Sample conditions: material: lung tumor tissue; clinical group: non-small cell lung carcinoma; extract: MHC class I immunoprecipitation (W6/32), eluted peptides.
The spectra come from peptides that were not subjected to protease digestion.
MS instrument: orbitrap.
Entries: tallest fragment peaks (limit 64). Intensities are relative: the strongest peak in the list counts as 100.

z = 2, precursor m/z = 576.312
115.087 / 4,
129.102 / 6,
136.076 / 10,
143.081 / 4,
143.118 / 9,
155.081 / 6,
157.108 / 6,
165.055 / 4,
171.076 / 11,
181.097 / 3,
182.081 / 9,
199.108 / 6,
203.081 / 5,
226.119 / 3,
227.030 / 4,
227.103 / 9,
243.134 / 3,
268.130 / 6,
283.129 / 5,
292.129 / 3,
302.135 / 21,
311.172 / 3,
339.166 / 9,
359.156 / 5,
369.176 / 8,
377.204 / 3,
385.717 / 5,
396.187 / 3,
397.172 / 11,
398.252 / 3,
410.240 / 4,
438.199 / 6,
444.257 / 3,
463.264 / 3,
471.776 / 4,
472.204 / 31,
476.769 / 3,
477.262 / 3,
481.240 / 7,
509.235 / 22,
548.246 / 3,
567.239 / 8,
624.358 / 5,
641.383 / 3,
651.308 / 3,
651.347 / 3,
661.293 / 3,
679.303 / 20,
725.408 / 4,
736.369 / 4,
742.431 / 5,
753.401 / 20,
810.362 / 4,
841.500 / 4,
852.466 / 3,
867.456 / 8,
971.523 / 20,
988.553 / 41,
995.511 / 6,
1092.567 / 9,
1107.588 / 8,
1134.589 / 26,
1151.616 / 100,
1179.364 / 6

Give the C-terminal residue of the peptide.
Y, tyrosine.

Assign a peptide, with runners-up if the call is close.
RQISREVTY
Match confidence: very strong

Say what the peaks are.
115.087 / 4 ?,
129.102 / 6 ?,
136.076 / 10 immonium Y,
143.081 / 4 ?,
143.118 / 9 ?,
155.081 / 6 ?,
157.108 / 6 ?,
165.055 / 4 ?,
171.076 / 11 ?,
181.097 / 3 ?,
182.081 / 9 y1,
199.108 / 6 ?,
203.081 / 5 ?,
226.119 / 3 ?,
227.030 / 4 ?,
227.103 / 9 ?,
243.134 / 3 ?,
268.130 / 6 ?,
283.129 / 5 y2,
292.129 / 3 ?,
302.135 / 21 ?,
311.172 / 3 ?,
339.166 / 9 ?,
359.156 / 5 ?,
369.176 / 8 y6-NH3++,
377.204 / 3 b6-NH3++,
385.717 / 5 b6++,
396.187 / 3 ?,
397.172 / 11 ?,
398.252 / 3 b3,
410.240 / 4 ?,
438.199 / 6 ?,
444.257 / 3 ?,
463.264 / 3 ?,
471.776 / 4 ?,
472.204 / 31 ?,
476.769 / 3 b8-H2O++,
477.262 / 3 b8-NH3++,
481.240 / 7 ?,
509.235 / 22 ?,
548.246 / 3 ?,
567.239 / 8 ?,
624.358 / 5 b5-NH3,
641.383 / 3 b5,
651.308 / 3 ?,
651.347 / 3 ?,
661.293 / 3 ?,
679.303 / 20 ?,
725.408 / 4 ?,
736.369 / 4 ?,
742.431 / 5 ?,
753.401 / 20 b6-NH3,
810.362 / 4 ?,
841.500 / 4 ?,
852.466 / 3 b7-NH3,
867.456 / 8 y7,
971.523 / 20 ?,
988.553 / 41 ?,
995.511 / 6 y8,
1092.567 / 9 ?,
1107.588 / 8 ?,
1134.589 / 26 ?,
1151.616 / 100 p,
1179.364 / 6 ?

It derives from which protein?
NGFI-A-binding protein 1 (NAB1, Q13506), residues 302 to 310.

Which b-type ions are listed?
b3, b5 and b6.

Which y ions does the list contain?
y1, y2, y7 and y8.